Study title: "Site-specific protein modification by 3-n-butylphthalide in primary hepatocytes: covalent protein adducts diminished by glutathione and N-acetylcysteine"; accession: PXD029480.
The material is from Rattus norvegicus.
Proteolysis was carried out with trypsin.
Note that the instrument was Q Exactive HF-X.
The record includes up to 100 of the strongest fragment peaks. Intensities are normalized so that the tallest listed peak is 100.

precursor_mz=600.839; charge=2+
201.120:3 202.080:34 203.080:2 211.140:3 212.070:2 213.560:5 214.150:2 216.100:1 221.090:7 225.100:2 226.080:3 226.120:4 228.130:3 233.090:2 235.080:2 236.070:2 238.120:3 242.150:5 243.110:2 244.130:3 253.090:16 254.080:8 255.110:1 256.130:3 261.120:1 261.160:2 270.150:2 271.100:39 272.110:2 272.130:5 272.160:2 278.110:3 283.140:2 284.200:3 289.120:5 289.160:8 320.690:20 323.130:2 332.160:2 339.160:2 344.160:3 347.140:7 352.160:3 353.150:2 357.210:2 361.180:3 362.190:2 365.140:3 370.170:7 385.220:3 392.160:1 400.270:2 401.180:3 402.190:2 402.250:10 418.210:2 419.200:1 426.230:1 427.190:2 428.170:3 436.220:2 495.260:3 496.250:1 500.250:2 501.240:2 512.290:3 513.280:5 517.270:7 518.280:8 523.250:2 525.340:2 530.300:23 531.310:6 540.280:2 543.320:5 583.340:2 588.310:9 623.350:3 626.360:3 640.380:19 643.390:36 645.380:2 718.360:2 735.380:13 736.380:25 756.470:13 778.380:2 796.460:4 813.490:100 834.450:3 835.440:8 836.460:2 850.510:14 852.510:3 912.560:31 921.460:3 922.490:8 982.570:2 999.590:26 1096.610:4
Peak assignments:
- y7+, 813.490
- b3-H2O+, 271.100
- y5+, 643.390
- b2+, 202.080
- y8+, 912.560
- y9+, 999.590
- y4+, 530.300
- y6+, 756.470
- y3+, 402.250
- y2+, 289.160
- b4-H2O+, 370.170
- y4-NH3+, 513.280
- b3+, 289.120
- y2-NH3+, 272.130
- internal-IQ, 242.150
- y7-NH3+, 796.460
- internal-SVG-H2O, 226.120
- y3-NH3+, 385.220
- internal-SVG, 244.130
- y4-H2O+, 512.290
- y5-NH3+, 626.360
- b5-NH3+, 428.170
- y9-NH3+, 982.570
- b5-H2O+, 427.190
- b6-H2O+, 540.280
- internal-SVGL, 357.210
- a3+, 261.120
Plausible peptides:
  NSSVGLIQLNR (0.99)
Modified residues: none
Molecular formula: C50H89N17O17
Calculated mass: 1199.6622 Da
Matched intensity: 55%
Backbone bonds with an ion: 8 of 10
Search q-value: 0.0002
Protein: Enoyl-CoA hydratase, mitochondrial (Echs1, P14604)
Organism: Rattus norvegicus
Order not fixed by the main ion series: N1-S2, N10-R11